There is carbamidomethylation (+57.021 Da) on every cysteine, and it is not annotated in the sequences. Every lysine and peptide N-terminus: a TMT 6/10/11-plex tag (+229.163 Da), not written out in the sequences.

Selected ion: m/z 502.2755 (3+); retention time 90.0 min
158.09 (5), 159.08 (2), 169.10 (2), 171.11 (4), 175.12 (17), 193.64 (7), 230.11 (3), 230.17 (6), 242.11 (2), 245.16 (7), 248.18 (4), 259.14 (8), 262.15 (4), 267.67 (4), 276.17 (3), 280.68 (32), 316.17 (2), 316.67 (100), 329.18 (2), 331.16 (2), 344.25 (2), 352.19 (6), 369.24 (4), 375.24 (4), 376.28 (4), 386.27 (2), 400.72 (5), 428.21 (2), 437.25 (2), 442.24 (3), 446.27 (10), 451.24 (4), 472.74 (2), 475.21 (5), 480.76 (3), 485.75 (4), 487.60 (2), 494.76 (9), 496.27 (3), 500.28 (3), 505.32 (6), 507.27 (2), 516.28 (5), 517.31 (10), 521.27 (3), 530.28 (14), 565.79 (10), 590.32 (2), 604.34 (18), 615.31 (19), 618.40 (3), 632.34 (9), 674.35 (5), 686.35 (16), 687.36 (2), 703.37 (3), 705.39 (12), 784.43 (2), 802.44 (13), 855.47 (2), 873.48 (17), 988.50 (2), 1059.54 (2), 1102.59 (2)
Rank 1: RMDAPTSAAVTR (prob. 99%)
Elemental formula: C59[13C]4H110N19[15N]O20S
Theoretical neutral mass: 1503.8031 Da
Precursor mass error: +1.1 ppm
Intensity explained: 78%
Residues the ladder does not order: none
Peak labels:
158.09 5 y(1)-NH3
159.08 2 int. SA
169.10 2 int. AP
171.11 4 int. AV
175.12 17 y(1)
193.64 7 b(1)++
230.11 3 int. SAA
230.17 6 tag ion
242.11 2 unassigned
245.16 7 unassigned
248.18 4 unassigned
259.14 8 y(2)-NH3
262.15 4 unassigned
267.67 4 unassigned
276.17 3 y(2)
280.68 32 unassigned
316.17 2 unassigned
316.67 100 b(3)++
329.18 2 int. SAAV
331.16 2 int. TSAA
344.25 2 unassigned
352.19 6 b(4)++
369.24 4 unassigned
375.24 4 y(3)
376.28 4 unassigned
386.27 2 b(1)
400.72 5 b(5)++
428.21 2 int. PTSAA
437.25 2 y(9)++
442.24 3 b(6)-H2O++
446.27 10 y(4)
451.24 4 b(6)++
472.74 2 unassigned
475.21 5 unassigned
480.76 3 unassigned
485.75 4 b(7)-H2O++
487.60 2 unassigned
494.76 9 b(7)++
496.27 3 parent-H2O+++
500.28 3 b(2)-NH3
505.32 6 unassigned
507.27 2 unassigned
516.28 5 unassigned
517.31 10 b(2)
521.27 3 b(8)-H2O++
530.28 14 b(8)++
565.79 10 b(9)++
590.32 2 unassigned
604.34 18 y(6)
615.31 19 b(3)-NH3
618.40 3 unassigned
632.34 9 b(3)
674.35 5 unassigned
686.35 16 b(4)-NH3
687.36 2 unassigned
703.37 3 b(4)
705.39 12 y(7)
784.43 2 y(8)-H2O
802.44 13 y(8)
855.47 2 y(9)-H2O
873.48 17 y(9)
988.50 2 b(7)
1059.54 2 b(8)
1102.59 2 unassigned

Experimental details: The sample material stems from Homo sapiens. Digest: trypsin. How were the spectra acquired? On Q Exactive, using HCD.